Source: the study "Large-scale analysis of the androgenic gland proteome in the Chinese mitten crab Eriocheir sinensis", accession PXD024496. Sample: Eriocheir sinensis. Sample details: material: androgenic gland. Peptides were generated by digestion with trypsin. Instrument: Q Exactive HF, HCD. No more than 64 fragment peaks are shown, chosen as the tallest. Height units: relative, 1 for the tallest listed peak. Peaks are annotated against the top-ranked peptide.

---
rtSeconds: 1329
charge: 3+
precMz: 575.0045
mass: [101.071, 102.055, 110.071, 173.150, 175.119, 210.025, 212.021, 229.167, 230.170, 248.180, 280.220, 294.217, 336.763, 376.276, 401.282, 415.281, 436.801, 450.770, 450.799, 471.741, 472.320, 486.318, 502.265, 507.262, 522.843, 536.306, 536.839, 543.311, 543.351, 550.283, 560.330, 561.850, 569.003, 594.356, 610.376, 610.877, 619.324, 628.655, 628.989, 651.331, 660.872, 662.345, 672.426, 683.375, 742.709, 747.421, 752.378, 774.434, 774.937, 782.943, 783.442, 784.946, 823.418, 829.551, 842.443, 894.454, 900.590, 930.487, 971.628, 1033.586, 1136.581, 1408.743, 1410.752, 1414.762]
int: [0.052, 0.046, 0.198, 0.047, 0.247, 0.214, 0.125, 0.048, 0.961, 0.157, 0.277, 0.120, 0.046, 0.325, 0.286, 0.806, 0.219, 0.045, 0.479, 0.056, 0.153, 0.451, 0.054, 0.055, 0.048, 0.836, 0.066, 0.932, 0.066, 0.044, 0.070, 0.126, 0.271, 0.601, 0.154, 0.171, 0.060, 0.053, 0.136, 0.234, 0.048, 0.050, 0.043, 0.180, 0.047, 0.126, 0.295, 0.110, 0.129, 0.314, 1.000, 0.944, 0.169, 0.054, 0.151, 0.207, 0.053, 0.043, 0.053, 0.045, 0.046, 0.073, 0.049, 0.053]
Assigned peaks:
ion	m/z
immonium E	102.055
tag ion	230.170
b1++	294.217
y1	376.276
b3++	415.281
b4++	450.799
b5++	486.318
y2	536.306
b6++	536.839
precursor-H2O+++	569.003
b7++	594.356
y3	651.331
y4	752.378
y5	823.418
b3	829.551
y6	894.454
b4	900.590
b5	971.628
y8	1136.581
Call: [+229.1629]-K[+229.1629]LEAATDC[+57.0215]K[+229.1629]
P(correct): 99%
PTMs: a TMT 6/10/11-plex tag on the N-terminus, a TMT 6/10/11-plex tag on K1, carbamidomethylation on C8 and a TMT 6/10/11-plex tag on K9; Calculated monoisotopic mass: 1721.9954 Da; Precursor mass error: -2.2 ppm; Explained intensity: 45%; Cleavages seen: 7 of 8; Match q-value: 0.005; Source protein: Arginine kinase (Q9NH48); Position in protein: 16-24; Observed mass: 1721.992 Da